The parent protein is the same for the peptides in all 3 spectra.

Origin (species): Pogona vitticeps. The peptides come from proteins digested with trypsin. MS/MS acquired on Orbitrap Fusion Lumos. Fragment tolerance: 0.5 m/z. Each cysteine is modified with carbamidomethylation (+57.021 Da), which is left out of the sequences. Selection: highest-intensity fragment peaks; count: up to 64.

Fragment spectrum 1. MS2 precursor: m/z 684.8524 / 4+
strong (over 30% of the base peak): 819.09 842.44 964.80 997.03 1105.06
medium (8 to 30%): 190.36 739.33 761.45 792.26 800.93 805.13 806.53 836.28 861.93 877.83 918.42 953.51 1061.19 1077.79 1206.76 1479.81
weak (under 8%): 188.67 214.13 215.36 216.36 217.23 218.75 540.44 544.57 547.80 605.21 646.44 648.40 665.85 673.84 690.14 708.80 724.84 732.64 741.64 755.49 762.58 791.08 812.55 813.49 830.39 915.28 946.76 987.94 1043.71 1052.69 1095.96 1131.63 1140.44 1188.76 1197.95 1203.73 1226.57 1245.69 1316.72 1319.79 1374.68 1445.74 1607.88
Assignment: DVAGDASESALLKCIELSSGSVKLMR
Estimated confidence: very strong, 99%
Assigned peaks: [(646.44, "y5+"), (964.80, "y9+"), (1077.79, "y10+"), (1206.76, "y11+"), (1319.79, "y12+"), (1479.81, "y13+"), (1607.88, "y14+"), (953.51, "y17++"), (997.03, "y18++"), (1061.19, "y19++"), (1105.06, "y20++"), (1140.44, "y21++"), (1197.95, "y22++"), (1226.57, "y23++"), (830.39, "b16++")]

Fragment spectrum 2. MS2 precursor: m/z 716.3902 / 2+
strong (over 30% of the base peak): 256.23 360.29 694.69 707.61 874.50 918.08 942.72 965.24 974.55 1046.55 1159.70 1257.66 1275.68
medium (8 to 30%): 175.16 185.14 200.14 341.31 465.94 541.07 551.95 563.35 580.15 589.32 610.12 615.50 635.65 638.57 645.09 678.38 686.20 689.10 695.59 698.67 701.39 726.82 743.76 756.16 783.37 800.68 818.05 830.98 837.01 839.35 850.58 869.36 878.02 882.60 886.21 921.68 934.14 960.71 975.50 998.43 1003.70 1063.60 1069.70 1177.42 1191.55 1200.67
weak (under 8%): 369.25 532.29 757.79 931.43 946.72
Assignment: GVVIATGDRTVMGR
Estimated confidence: very strong, 99%
Assigned peaks: [(175.16, "y1+"), (563.35, "y5+"), (1063.60, "y10+"), (532.29, "y10++"), (1275.68, "y12+"), (638.57, "y12++"), (256.23, "b3+"), (369.25, "b4+"), (869.36, "b9+"), (1069.70, "b11+"), (1200.67, "b12+"), (1257.66, "b13+"), (701.39, "y6-H2O+"), (341.31, "a4+"), (707.61, "p-H2O++")]

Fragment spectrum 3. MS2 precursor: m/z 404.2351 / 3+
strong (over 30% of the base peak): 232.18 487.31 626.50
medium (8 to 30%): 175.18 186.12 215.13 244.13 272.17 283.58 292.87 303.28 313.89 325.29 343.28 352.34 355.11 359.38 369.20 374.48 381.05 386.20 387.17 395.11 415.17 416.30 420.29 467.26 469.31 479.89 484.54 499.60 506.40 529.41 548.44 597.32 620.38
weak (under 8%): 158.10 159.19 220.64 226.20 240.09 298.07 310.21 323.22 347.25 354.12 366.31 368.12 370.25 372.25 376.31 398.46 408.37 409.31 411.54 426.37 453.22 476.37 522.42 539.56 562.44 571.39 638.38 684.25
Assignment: GGQENVPILKR
Estimated confidence: very strong, 99%
Assigned peaks: [(175.18, "y1+"), (303.28, "y2+"), (416.30, "y3+"), (529.41, "y4+"), (626.50, "y5+"), (313.89, "y5++"), (420.29, "y7++"), (372.25, "b4+"), (215.13, "a3+")]

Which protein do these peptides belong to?
Sodium/potassium-transporting ATPase subunit alpha (ATP1A3, A0ABM5ETC5).

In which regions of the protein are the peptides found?
GVVIATGDRTVMGR (260-273), GGQENVPILKR (439-449), DVAGDASESALLKCIELSSGSVKLMR (450-475).

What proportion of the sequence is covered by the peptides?
51 out of 1027 residues (5%).